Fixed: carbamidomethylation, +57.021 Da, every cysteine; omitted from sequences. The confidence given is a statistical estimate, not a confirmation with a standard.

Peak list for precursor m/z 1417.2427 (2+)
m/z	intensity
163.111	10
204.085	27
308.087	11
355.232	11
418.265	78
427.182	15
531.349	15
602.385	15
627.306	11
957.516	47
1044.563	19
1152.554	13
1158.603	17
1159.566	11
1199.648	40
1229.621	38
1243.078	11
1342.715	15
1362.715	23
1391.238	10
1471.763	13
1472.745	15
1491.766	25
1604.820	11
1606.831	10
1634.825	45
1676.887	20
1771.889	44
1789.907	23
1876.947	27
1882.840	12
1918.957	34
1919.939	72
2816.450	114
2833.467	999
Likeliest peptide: LGLALNFSVFHYEIANSPEEAISLAK (confidence 99%)
Modifications: none
Theoretical neutral mass: 2832.4698 Da
Precursor mass error: +0.4 ppm
Explained intensity: 82%
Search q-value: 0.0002
Protein: 14-3-3 protein sigma (SFN, P31947)
Residues: 170-195
Residues the ladder does not order: L1-A4, L5-V9, P18-E20, S23-K26
Assignments:
b4	355.232
y4	418.265
int PEEA	427.182
y5	531.349
y6	602.385
y9	957.516
y10	1044.563
y11	1158.603
b11	1199.648
y12	1229.621
y13	1342.715
b12	1362.715
y14	1471.763
b13	1491.766
b14	1604.820
y15	1634.825
y16	1771.889
b16	1789.907
b17	1876.947
y17	1918.957
prec	2833.467

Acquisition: Organism of origin: Homo sapiens. Experimental condition: material: kidney glomeruli (laser-microdissected, FFPE biopsy); clinical group: minimal change disease. Cleavage enzyme: trypsin. Data were collected on Q Exactive.